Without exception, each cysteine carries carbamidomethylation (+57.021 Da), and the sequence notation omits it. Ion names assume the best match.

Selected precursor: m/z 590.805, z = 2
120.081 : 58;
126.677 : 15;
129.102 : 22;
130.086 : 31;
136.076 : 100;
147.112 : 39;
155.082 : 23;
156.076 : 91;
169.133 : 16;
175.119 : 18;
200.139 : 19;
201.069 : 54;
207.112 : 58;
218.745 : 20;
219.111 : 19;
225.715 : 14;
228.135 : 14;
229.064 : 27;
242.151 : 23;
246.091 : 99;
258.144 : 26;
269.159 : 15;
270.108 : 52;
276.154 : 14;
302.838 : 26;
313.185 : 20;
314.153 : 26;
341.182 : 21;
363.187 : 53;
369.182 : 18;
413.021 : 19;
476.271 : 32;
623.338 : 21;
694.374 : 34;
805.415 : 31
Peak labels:
147.112  y1+ +K
276.154  y2+ +E
363.187  y3+ +S
476.271  y4+ +L
623.338  y5+ +F
694.374  y6+ +A
246.091  b2+ +MN
129.102  y1-H2O+
130.086  y1-NH3+
258.144  y2-H2O+
229.064  b2-NH3+
313.185  internal IQA
120.081  immonium F
Sequence: MNIQAFLSEK
Assignment confidence: 99%
Not ruled out: -
Modifications: none; Formula: C52H85N13O16S; Intensity explained: 41%; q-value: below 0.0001; Observed mass: 1179.595 Da

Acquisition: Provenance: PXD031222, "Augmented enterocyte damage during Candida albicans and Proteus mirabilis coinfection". The study's record names Candida albicans and Proteus mirabilis HI4320. Pellets were bead-beaten in SDS lysis buffer; supernatants were concentrated on C4 SPE. Proteins were reduced, alkylated, acetone-precipitated and digested with trypsin/LysC. Nano-LC on a 50 cm C18 column, positive ESI, Q Exactive HF data-dependent Top15 HCD, label-free. The sample: strain: HI4320; medium: KBM cell culture medium; treatment: none (unconditioned medium); time: 5 h. Digested with trypsin. Acquisition was done on Q Exactive HF.